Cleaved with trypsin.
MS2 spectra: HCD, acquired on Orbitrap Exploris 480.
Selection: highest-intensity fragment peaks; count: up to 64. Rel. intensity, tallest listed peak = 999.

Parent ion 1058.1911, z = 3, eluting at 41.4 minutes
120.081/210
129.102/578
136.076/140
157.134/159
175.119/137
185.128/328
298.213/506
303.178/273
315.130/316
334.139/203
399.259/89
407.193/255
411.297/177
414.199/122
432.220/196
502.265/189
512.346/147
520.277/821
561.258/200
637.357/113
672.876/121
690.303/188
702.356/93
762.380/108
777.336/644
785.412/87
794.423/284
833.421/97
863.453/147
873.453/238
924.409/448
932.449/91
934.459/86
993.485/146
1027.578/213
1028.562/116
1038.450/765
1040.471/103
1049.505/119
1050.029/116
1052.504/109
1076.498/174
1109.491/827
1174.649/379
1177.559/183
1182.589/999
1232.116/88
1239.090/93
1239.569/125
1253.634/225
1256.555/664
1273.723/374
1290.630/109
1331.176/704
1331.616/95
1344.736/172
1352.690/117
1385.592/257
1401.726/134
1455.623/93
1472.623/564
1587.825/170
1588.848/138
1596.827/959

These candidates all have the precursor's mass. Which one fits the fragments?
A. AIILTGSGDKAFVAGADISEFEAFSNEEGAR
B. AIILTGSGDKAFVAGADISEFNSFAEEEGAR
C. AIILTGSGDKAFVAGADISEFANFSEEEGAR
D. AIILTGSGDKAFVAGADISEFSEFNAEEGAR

Answer: C, AIILTGSGDKAFVAGADISEFANFSEEEGAR. Matched b and y ions stand at 20 for A, 21 for B, 24 for C and 20 for D.

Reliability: 99%
Labelled peaks: 120.081: imm F, 157.134: a2, 175.119: y1, 185.128: b2, 298.213: b3, 303.178: y3, 315.130: int(AGAD), 411.297: b4, 432.220: y4, 512.346: b5, 561.258: y5, 637.357: b13(2+), 672.876: b14(2+), 690.303: y6, 777.336: y7, 785.412: b17-18(2+), 794.423: b17(2+), 924.409: y8, 1027.578: b11, 1038.450: y9, 1052.504: parent-17(3+), 1109.491: y10, 1174.649: b12, 1256.555: y11, 1273.723: b13, 1344.736: b14, 1385.592: y12, 1455.623: y13-17, 1472.623: y13, 1587.825: b17
Likely also present: DYKIPFVFITGNSDASTIK, charge 2, m/z 1058.55; its peaks: 407.193: b3, 520.277: b4, 993.485: y10, 1253.634: y12, 1596.827: y15